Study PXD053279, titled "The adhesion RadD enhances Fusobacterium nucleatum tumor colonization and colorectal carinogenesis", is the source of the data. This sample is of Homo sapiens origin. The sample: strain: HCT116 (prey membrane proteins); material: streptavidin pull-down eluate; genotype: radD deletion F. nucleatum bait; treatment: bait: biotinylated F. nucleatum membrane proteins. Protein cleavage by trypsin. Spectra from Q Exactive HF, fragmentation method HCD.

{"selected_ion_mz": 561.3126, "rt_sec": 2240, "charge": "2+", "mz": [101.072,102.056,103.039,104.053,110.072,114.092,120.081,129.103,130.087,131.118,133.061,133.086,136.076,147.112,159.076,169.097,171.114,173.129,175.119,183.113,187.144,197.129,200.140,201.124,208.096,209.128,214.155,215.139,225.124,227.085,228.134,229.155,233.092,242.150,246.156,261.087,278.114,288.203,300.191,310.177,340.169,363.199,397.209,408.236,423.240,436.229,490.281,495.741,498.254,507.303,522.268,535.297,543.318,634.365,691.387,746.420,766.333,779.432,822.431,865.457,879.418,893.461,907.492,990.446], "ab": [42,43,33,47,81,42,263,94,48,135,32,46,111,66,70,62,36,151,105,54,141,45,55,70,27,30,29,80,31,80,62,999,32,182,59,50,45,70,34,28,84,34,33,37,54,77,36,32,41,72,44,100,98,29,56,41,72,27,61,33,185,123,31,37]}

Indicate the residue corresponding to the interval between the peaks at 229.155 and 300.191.
Measured gap 71.036 versus residue mass 71.037: a match to alanine (A).

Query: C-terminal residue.
That is leucine or isoleucine (L/I).

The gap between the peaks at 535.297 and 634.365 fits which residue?
Measured gap 99.068 versus residue mass 99.068: a match to valine (V).

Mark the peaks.
y(2) +PL 229.155 | y(3) +A 300.191 | b(2) +LG 171.114 | b(4) +QH 436.229 | b(5) +V 535.297 | b(6) +V 634.365 | b(7) +G 691.387 | b(8) +M 822.431 | b(9) +A 893.461 | y(1)-H2O 114.092 | a(4) 408.236 | a(5) 507.303 | imm(Q) 101.072 | imm(M) 104.053 | imm(H) 110.072

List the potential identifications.
1. LGQHVVGMAPL, 99%

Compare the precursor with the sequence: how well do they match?
The error is +3.9 ppm relative to the theoretical m/z of 561.3104.

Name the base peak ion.
It is y(2) at m/z 229.155: the last 2 residues (PL), charge 1+.

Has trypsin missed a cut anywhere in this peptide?
Zero missed sites.

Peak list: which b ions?
b2, b4, b5, b6, b7, b8 and b9.